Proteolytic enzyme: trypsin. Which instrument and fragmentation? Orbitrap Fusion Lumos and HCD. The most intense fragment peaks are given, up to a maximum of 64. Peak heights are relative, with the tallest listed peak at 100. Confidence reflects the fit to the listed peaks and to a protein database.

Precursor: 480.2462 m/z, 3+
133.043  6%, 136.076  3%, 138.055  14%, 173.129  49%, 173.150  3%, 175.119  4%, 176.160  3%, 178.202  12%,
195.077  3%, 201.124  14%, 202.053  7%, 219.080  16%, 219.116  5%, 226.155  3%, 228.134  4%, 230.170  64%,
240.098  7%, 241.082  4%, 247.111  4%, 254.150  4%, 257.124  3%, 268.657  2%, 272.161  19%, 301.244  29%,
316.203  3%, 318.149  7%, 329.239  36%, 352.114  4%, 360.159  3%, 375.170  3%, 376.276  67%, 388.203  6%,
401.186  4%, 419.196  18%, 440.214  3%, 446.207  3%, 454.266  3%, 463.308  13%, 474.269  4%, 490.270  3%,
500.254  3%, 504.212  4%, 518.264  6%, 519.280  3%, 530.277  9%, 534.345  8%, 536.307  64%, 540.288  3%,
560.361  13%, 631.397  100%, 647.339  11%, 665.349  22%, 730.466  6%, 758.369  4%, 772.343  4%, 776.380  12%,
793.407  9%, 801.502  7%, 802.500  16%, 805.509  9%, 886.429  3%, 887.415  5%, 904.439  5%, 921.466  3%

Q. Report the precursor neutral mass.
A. 1437.717 Da [(m/z − 1.00728) × 3].

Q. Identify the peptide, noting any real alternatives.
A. SLAM[Oxidation]VQQEC[Carbamidomethyl]K[TMT6plex] 99%

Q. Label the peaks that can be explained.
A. 133.043: immonium C(cam); 173.129: a2; 201.124: b2; 219.080: internal AM[Oxidation]; 219.116: internal M[Oxidation]V-CO; 228.134: internal VQ; 230.170: tag ion; 247.111: internal M[Oxidation]V; 254.150: b3-H2O; 257.124: internal QQ; 268.657: y2 2+; 272.161: b3; 318.149: internal AM[Oxidation]V; 375.170: internal M[Oxidation]VQ; 376.276: y1; 388.203: y4-H2O 2+; 401.186: b4-H2O; 419.196: b4; 446.207: internal AM[Oxidation]VQ; 454.266: b5-CH4SO; 490.270: a5; 500.254: b5-H2O; 518.264: b5; 519.280: y2-NH3; 536.307: y2; 647.339: y3-H2O; 665.349: y3; 776.380: y4-NH3; 793.407: y4; 904.439: y5-NH3; 921.466: y5

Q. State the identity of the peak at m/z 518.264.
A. The peak at m/z 518.264 comes from b5, that is, the first 5 residues (SLAMV), charge 1+.

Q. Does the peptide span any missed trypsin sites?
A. Missed sites: 0.